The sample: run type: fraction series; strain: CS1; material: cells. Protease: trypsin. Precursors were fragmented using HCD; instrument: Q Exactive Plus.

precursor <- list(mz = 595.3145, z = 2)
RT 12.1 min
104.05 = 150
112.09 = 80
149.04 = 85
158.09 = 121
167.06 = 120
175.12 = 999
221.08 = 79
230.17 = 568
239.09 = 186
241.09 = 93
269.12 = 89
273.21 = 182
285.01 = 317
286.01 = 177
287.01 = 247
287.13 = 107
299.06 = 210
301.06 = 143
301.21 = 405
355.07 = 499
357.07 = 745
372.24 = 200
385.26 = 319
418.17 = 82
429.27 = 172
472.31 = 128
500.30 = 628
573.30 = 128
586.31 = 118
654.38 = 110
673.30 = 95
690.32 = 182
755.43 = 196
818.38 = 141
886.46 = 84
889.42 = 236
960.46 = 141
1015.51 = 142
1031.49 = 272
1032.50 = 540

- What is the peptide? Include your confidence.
  (tmt)-AAGAPGTMER (prob. 99%)

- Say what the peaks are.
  {"175.12": "y1", "690.32": "y6", "818.38": "y8", "889.42": "y9", "301.21": "b1", "372.24": "b2", "429.27": "b3", "500.30": "b4", "654.38": "b6", "755.43": "b7", "886.46": "b8", "1015.51": "b9", "158.09": "y1-17", "287.13": "y2-17", "418.17": "y3-17", "673.30": "y6-17", "273.21": "a1", "472.31": "a4", "586.31": "prec-18^2+", "104.05": "imm M", "112.09": "imm R-17", "230.17": "tag ion"}

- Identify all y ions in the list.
  y1, y6, y8 and y9.

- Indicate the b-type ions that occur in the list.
  b1, b2, b3, b4, b6, b7, b8 and b9.

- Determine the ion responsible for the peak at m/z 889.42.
  m/z 889.42 corresponds to y9, i.e. the last 9 residues (AGAPGTMER), charge 1+.